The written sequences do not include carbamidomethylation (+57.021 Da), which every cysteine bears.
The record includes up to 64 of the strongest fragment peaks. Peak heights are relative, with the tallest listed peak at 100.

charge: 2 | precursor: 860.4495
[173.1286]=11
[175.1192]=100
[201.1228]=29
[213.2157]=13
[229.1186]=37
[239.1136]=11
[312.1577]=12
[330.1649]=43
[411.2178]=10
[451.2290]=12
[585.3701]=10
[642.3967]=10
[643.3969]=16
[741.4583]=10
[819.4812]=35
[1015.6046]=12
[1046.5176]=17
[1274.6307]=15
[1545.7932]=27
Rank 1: LDTVEVEDVLRFER
Posterior probability: 0.90
Modified residues: none; Error: +0.3 ppm; Intensity explained: 78%; Backbone bonds with an ion: 5 of 13; Observed mass: 1718.884 Da
What each peak is: {"175.1192": "y1", "451.2290": "y3", "819.4812": "y6", "229.1186": "b2", "330.1649": "b3", "1545.7932": "b13", "1046.5176": "y8-NH3", "1274.6307": "y10-NH3", "312.1577": "b3-H2O", "411.2178": "b4-H2O", "201.1228": "a2"}

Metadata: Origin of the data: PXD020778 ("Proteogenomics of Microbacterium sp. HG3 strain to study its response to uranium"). Sample organism: Microbacterium sp. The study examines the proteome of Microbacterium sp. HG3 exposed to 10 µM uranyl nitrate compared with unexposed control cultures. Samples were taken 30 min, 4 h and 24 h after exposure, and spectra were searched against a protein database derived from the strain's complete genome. Sample details: strain: HG3. Protease used: trypsin. Run on Q Exactive HF.